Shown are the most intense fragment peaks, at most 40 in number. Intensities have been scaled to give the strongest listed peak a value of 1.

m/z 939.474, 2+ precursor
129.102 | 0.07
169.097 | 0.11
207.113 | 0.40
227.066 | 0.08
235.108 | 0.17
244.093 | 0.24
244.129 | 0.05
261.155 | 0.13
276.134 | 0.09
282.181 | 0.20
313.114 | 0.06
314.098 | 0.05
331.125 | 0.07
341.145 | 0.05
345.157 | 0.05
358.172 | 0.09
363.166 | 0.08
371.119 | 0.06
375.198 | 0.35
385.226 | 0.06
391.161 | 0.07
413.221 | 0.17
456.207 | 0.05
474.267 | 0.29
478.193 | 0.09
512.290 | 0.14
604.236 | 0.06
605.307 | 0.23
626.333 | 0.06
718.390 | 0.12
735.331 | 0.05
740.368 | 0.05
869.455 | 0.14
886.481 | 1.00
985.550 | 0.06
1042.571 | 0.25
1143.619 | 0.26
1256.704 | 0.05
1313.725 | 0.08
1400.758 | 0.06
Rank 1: SFQDSGLTGVPALMVNNK, probability 99%
PTMs: none | Chemical formula: C81H132N22O27S | Calculated monoisotopic mass: 1876.9353 Da | Explained intensity: 93% | Cleavages seen: 14 of 17 | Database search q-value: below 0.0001 | Protein match: Thiol:disulfide interchange protein (dsbA, B6ENZ4) | Residues: 166-183 | Protein's organism: Aliivibrio salmonicida
Peak identities:
129.102 | 0.07 y1-H2O
169.097 | 0.11 int(PA)
207.113 | 0.40 a2
227.066 | 0.08 none
235.108 | 0.17 b2
244.093 | 0.24 int(QD)
244.129 | 0.05 y2-NH3
261.155 | 0.13 y2
276.134 | 0.09 int(FQ)
282.181 | 0.20 int(PAL)
313.114 | 0.06 int(QDS-H2O)
314.098 | 0.05 none
331.125 | 0.07 int(QDS)
341.145 | 0.05 none
345.157 | 0.05 b3-H2O
358.172 | 0.09 y3-NH3
363.166 | 0.08 b3
371.119 | 0.06 none
375.198 | 0.35 y3
385.226 | 0.06 none
391.161 | 0.07 int(FQD)
413.221 | 0.17 int(PALM)
456.207 | 0.05 none
474.267 | 0.29 y4
478.193 | 0.09 b4
512.290 | 0.14 int(PALMV)
604.236 | 0.06 b6-H2O
605.307 | 0.23 y5
626.333 | 0.06 int(PALMVN)
718.390 | 0.12 y6
735.331 | 0.05 b7
740.368 | 0.05 none
869.455 | 0.14 y8-NH3
886.481 | 1.00 y8
985.550 | 0.06 y9
1042.571 | 0.25 y10
1143.619 | 0.26 y11
1256.704 | 0.05 y12
1313.725 | 0.08 y13
1400.758 | 0.06 y14

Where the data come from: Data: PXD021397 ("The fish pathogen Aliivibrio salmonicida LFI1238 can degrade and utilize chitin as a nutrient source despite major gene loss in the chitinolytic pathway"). Sample origin: Aliivibrio salmonicida LFI1238. Sample details: strain: LFI1238; medium: minimal medium with 1% beta-chitin as sole carbon source; time: mid-exponential phase. Protein cleavage by trypsin. The spectra come from Q Exactive, and fragmentation was by HCD.